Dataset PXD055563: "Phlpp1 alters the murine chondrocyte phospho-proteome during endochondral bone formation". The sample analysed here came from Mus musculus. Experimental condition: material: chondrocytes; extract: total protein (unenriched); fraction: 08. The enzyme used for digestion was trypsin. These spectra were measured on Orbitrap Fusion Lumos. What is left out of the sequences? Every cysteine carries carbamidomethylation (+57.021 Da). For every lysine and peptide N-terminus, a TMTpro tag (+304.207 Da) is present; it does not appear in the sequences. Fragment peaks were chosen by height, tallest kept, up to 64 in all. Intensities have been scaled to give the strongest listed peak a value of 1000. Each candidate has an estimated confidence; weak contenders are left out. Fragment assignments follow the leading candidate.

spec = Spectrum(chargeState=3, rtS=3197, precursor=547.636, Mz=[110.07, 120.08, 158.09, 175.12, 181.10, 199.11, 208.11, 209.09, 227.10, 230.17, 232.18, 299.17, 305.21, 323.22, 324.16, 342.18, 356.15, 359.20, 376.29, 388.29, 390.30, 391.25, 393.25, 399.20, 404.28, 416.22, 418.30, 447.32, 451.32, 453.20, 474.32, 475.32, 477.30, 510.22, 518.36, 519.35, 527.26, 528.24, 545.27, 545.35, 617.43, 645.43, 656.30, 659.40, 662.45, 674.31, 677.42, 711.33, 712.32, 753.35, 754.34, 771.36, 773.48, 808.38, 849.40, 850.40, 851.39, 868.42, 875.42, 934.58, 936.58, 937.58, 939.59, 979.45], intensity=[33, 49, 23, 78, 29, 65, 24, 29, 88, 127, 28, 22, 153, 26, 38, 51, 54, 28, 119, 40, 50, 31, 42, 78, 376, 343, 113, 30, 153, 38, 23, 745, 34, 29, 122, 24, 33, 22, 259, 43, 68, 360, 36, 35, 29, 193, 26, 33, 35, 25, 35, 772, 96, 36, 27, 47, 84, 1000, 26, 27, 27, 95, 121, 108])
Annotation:
* 175.12 = y1 +R
* 359.20 = y3 +PS
* 416.22 = y4 +G
* 545.27 = y5 +E
* 674.31 = y6 +E
* 771.36 = y7 +P
* 868.42 = y8 +P
* 404.28 = b1 +V
* 475.32 = b2 +A
* 645.43 = b4 +AV
* 773.48 = b5 +Q
* 158.09 = y1-17
* 342.18 = y3-17
* 399.20 = y4-17
* 527.26 = y5-18
* 528.24 = y5-17
* 656.30 = y6-18
* 753.35 = y7-18
* 754.34 = y7-17
* 850.40 = y8-18
* 851.39 = y8-17
* 979.45 = y9-17
* 376.29 = a1
* 447.32 = a2
* 518.36 = a3
* 617.43 = a4
* 199.11 = internal PE-28
* 209.09 = internal PE-18
* 227.10 = internal PE
* 299.17 = internal AVQ
* 324.16 = internal PPE
* 356.15 = internal PEE
* 453.20 = internal PPEE
* 510.22 = internal PPEEG
* 305.21 = tag ion
Putative peptide: VAAVQPPEEGPSR
How sure: 99%
Other contenders: none close
Intensity explained: 80%
From protein: Eukaryotic translation initiation factor 4B (Eif4b, Q8BGD9)
Residues: 512-524
Observed mass: 1639.886 Da
Stretches of unproven order: A3-V4, P11-S12